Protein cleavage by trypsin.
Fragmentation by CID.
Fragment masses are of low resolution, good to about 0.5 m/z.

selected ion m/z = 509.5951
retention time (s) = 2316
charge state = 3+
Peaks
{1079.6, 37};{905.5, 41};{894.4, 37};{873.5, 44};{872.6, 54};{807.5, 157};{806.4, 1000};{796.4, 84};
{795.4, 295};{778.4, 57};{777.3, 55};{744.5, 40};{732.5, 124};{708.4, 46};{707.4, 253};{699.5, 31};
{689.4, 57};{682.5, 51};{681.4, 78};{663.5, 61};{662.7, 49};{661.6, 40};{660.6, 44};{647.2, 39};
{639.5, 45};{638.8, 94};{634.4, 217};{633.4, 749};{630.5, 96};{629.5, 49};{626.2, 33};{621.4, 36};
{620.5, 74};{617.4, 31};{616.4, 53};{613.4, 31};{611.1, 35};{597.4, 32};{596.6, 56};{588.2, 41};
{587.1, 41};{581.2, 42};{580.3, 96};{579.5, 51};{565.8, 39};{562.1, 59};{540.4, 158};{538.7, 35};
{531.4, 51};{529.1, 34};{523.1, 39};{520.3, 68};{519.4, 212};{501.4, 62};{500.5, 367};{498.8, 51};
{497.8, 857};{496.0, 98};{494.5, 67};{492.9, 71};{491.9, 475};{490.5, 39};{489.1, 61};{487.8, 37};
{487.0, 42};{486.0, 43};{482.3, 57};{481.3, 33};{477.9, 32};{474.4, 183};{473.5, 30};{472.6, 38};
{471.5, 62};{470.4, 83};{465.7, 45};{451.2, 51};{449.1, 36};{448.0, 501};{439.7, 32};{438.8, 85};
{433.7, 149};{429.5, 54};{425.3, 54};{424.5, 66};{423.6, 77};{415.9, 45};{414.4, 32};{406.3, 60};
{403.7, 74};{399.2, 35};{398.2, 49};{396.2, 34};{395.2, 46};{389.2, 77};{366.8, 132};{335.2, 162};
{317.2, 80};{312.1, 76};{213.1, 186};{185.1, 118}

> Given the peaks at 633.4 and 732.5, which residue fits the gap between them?
Gap 99.1: valine (V), residue mass 99.1.

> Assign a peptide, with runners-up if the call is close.
YSTVETNVNAITSK, almost certain

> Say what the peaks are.
y3: 335.2
y7²⁺: 366.8
b8-H2O²⁺: 438.8
b8²⁺: 448.0
b4: 451.2
y9²⁺: 474.4
b9-H2O²⁺: 496.0
y5: 519.4
y5 M+1: 520.3
b10²⁺: 540.4
b5: 580.3
b5 M+1: 581.2
y6: 633.4
y6 M+1: 634.4
y12²⁺: 638.8
b6: 681.4
y7: 732.5
b7: 795.4
b7 M+1: 796.4
b8: 894.4
b10: 1079.6

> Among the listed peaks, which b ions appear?
b4, b5, b6, b7, b8 and b10.

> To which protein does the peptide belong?
Uncharacterized conserved protein YaaN involved in tellurite resistance (SAMN02745229_02829, A0A1M5ZYL4, Butyrivibrio fibrisolvens), residues 145 to 158.

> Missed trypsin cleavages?
Missed sites: 0.

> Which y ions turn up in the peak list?
y3, y5, y6, y7, y9 and y12.